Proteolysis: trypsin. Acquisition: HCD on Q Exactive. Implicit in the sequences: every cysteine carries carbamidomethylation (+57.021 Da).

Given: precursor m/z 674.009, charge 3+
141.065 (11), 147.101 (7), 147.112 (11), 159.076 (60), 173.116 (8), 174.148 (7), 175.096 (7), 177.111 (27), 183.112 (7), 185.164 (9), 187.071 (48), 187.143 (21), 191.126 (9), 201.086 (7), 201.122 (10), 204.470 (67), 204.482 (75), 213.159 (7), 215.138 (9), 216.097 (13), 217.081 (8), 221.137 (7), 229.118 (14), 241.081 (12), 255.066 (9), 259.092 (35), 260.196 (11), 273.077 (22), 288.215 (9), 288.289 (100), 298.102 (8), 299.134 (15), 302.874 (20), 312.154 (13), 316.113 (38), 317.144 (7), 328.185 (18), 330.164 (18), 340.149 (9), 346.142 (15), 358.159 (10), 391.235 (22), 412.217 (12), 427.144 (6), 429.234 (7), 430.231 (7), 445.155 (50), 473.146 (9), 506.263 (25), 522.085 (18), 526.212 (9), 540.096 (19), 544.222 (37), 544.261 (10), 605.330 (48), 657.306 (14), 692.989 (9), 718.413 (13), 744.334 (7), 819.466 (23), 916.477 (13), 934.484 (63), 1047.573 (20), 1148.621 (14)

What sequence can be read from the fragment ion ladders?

For precursor m/z 674.009 and charge 3+: neutral mass 2019.005 Da.

y ladder, read from the C-terminal end, beginning with water plus a proton (19.018):
y1 147.112: +128.094 = K
y2 260.196: +113.084 = L/I
y3 391.235: +131.039 = M
y4 506.263: +115.028 = D
y5 605.330: +99.067 = V
y6 718.413: +113.083 = L/I
y7 819.466: +101.053 = T
y8 934.484: +115.018 = D
y9 1047.573: +113.089 = L/I
y10 1148.621: +101.048 = T
Last y ion to whole peptide (MH+): 871.39 = an unread stretch

For the b series, read from the N-terminus and start from a proton (1.007):
b(n) 187.071: +186.064 = a gap that may be W, or A + D, or E + G (this step gives no order)
b(n) 316.113: +129.042 = E
b(n) 445.155: +129.042 = E
b(n) 544.222: +99.067 = V
b(n) 657.306: +113.084 = L/I
b(n) 744.334: +87.028 = S

Between the cleavages of b 744.334 and y 1148.621, by the precursor mass: 128.06 = Q

Together the steps give [gap 186.064]EEVLSQTLDTLVDMLK, with each open stretch written as its mass. Each L may be isoleucine.

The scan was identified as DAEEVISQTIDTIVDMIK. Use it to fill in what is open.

Gap 186.064 -> DA (186.064)
Peptide mass: 2019.008 Da (calculated).

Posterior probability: 99%
Fragment assignments:
- y1, 147.112
- a2, 159.076
- internal IS-18, 183.112
- internal VI-28, 185.164
- b2, 187.071
- internal TI-28, 187.143
- internal AE, 201.086
- internal IS, 201.122
- internal VI, 213.159
- internal TI, 215.138
- internal SQ, 216.097
- internal DT, 217.081
- internal EV, 229.118
- internal EE-18, 241.081
- internal EE, 259.092
- y2, 260.196
- b3-18, 298.102
- internal SQT-18, 299.134
- internal TID-18, 312.154
- b3, 316.113
- internal SQT, 317.144
- internal IVD, 328.185
- internal TID, 330.164
- internal EEV-18, 340.149
- internal VDM, 346.142
- internal EEV, 358.159
- y3, 391.235
- b4-18, 427.144
- internal EVIS, 429.234
- internal ISQT, 430.231
- b4, 445.155
- y4, 506.263
- b5-18, 526.212
- b5, 544.222
- y5, 605.330
- b6, 657.306
- y6, 718.413
- b7, 744.334
- y7, 819.466
- y8-18, 916.477
- y8, 934.484
- y9, 1047.573
- y10, 1148.621